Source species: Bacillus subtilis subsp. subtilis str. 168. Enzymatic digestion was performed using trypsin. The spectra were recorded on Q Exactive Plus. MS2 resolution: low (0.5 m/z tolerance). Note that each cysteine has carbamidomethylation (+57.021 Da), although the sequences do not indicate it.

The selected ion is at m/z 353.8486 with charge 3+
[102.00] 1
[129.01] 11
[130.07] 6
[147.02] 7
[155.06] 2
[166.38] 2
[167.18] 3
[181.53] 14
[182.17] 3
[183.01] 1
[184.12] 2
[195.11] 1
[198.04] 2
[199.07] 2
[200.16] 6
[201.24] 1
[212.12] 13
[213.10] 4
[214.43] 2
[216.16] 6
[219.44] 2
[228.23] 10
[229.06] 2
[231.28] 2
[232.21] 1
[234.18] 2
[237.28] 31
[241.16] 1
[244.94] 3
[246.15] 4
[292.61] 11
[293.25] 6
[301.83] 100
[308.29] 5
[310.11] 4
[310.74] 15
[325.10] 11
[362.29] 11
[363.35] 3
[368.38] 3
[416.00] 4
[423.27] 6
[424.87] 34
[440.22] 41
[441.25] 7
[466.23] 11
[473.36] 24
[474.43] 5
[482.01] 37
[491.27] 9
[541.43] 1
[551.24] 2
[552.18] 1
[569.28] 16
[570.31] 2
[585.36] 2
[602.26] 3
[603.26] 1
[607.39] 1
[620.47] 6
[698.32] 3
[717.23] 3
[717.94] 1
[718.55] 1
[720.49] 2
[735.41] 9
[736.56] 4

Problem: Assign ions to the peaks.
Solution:
m/z 362.29: y3
m/z 491.27: y4
m/z 620.47: y5
m/z 310.74: y5++
m/z 735.41: y6
m/z 368.38: y6++
m/z 424.87: y7++
m/z 482.01: y8++
m/z 212.12: b2
m/z 325.10: b3
m/z 440.22: b4
m/z 569.28: b5
m/z 698.32: b6
m/z 237.28: y4-H2O++
m/z 301.83: y5-H2O++
m/z 551.24: b5-H2O
m/z 363.35: y3 iso1
m/z 441.25: b4 iso1
m/z 570.31: b5 iso1
m/z 736.56: y6 iso1

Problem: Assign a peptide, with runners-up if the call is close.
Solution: PNIDEESKK
Probability: 99%

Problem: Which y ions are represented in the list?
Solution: y3, y4, y5, y6, y7 and y8.